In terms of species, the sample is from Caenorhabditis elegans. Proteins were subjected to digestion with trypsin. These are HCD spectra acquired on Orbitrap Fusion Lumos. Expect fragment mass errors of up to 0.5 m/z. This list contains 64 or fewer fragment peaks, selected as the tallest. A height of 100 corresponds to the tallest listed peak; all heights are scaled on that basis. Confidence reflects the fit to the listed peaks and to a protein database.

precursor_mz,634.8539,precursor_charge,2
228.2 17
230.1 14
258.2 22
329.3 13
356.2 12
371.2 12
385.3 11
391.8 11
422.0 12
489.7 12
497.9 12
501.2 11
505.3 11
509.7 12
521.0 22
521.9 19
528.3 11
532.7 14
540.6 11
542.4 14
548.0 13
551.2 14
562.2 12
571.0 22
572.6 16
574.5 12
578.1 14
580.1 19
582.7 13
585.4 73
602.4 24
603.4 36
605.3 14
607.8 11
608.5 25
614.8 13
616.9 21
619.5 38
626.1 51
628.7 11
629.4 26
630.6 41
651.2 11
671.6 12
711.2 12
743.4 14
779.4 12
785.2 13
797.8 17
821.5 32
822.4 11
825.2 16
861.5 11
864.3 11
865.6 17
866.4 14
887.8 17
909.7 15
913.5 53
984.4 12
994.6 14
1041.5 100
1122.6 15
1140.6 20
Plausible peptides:
1. KVKGAAYFEQK - 55%
2. VKGAAYFEQKK - 35%
Precursor neutral mass: 1267.693 Da
Peak annotations, assuming the first: b2 228.2, y2-NH3 258.2, b3 356.2, a4 385.3, y4 551.2, y10^2+ 571.0, precursor-H2O^2+ 626.1, b8 865.6, y8 913.5, b9 994.6, y9 1041.5, b10 1122.6, y10 1140.6